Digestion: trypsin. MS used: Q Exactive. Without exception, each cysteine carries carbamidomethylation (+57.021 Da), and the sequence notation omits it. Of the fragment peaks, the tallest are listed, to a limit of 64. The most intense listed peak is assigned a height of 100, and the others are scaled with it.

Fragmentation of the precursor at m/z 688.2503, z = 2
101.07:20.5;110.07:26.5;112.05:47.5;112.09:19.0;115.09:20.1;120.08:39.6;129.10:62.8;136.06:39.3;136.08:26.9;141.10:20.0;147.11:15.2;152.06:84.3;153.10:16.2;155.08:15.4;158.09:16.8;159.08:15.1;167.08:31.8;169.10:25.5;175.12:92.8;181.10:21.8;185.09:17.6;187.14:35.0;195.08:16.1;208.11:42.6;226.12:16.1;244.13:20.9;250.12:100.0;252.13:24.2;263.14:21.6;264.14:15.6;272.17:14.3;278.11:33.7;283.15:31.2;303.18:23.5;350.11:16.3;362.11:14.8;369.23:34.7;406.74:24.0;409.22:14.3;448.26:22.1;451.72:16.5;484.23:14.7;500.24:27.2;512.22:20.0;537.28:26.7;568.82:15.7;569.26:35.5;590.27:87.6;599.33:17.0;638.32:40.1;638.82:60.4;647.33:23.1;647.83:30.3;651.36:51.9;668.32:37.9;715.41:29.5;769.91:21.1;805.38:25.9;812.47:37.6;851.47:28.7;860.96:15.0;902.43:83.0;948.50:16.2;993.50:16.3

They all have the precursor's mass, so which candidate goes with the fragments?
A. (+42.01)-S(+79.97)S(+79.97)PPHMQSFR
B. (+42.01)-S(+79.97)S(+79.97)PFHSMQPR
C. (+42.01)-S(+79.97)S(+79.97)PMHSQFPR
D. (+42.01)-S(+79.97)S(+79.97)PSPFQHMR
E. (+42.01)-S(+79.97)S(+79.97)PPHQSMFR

(+42.01)-S(+79.97)S(+79.97)PPHMQSFR, listed as A.

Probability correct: 0.99
Assignments:
mz,ion
175.12,y1
902.43,y7
120.08,imm F
668.32,y5
500.24,y8(2+)
537.28,y4
110.07,imm H
805.38,y6
101.07,imm Q
112.09,imm R-17
158.09,y1-17
451.72,y7(2+)
362.11,internal-S(+79.97)PP
409.22,y3